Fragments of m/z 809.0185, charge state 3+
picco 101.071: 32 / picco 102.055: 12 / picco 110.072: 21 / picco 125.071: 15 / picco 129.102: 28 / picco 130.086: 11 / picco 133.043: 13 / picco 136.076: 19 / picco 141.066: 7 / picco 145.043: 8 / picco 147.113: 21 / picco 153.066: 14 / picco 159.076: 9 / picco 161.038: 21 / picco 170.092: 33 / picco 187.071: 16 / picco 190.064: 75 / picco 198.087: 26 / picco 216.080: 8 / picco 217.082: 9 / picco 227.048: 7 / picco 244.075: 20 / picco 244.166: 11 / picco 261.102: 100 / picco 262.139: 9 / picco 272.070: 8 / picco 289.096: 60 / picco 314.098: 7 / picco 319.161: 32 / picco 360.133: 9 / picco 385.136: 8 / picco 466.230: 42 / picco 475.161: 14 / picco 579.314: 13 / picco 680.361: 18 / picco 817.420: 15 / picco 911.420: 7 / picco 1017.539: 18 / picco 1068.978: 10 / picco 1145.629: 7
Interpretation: (cam)-C(cam)AADESAENC(cam)DKSLHTLFGDK [medium, 65%]; something else [very low, 35%]
Neutral mass: 2424.034 Da
What each peak is: 147.113 is y1; 262.139 is y2; 319.161 is y3; 466.230 is y4; 579.314 is y5; 680.361 is y6; 817.420 is y7; 1017.539 is y9; 1145.629 is y10; 911.420 is y16++; 1068.978 is y19++; 289.096 is b2; 360.133 is b3; 475.161 is b4; 129.102 is y1-H2O; 130.086 is y1-NH3; 190.064 is a1; 261.102 is a2; 141.066 is int SA-H2O; 159.076 is int SA; 187.071 is int AD; 217.082 is int ES; 102.055 is imm(E); 110.072 is imm(H); 133.043 is imm(C(cam))

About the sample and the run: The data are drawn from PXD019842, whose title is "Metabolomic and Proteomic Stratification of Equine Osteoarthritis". Derived from Equus caballus. Sample conditions: material: synovial fluid; extract: native (no depletion). Proteolysis: trypsin. Instrument = Q Exactive.